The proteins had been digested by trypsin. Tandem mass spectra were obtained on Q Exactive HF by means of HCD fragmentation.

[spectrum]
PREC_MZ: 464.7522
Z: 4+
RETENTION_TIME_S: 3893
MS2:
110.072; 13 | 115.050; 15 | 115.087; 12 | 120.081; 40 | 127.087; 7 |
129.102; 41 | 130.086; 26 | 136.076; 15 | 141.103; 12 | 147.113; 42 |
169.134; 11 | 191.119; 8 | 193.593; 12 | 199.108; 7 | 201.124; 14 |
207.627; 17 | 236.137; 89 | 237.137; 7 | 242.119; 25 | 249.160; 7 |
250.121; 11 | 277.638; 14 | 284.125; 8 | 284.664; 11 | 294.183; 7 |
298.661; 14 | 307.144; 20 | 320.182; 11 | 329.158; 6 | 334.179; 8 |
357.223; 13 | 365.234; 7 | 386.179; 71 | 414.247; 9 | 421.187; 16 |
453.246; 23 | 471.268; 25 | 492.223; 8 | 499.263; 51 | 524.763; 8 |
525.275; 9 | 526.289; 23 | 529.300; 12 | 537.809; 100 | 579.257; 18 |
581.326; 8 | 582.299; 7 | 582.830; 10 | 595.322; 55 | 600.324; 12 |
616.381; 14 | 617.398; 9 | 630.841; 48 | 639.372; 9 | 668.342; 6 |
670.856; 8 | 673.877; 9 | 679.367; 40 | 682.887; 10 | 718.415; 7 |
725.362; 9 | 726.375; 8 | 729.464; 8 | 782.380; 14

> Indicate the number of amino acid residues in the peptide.
It contains 18 residues.

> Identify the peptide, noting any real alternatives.
GGDRIPADLRIISANGCK
Confidence: 99%

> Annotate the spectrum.
147.113: y1, 250.121: y2, 307.144: y3, 421.187: y4, 492.223: y5, 579.257: y6, 537.809: y10 2+, 595.322: y11 2+, 630.841: y12 2+, 679.367: y13 2+, 453.246: y13 3+, 600.324: y17 3+, 115.050: b2, 386.179: b4, 193.593: b4 2+, 499.263: b5, 298.661: b6 2+, 334.179: b7 2+, 782.380: b8, 526.289: b10 2+, 582.830: b11 2+, 639.372: b12 2+, 682.887: b13 2+, 129.102: y1-H2O, 130.086: y1-NH3, 529.300: y10-NH3 2+, 670.856: y13-NH3 2+, 673.877: b13-H2O 2+, 471.268: a5, 201.124: IS internal, 284.125: PAD internal, 329.158: GDR internal

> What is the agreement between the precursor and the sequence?
That is an error of +3.4 ppm, since the calculated m/z is 464.7506.

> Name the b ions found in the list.
b2, b4, b5, b6, b7, b8, b10, b11, b12 and b13.

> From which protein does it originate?
Sodium/potassium-transporting ATPase subunit alpha-1 (Atp1a1, Q8VDN2), residues 195 to 212.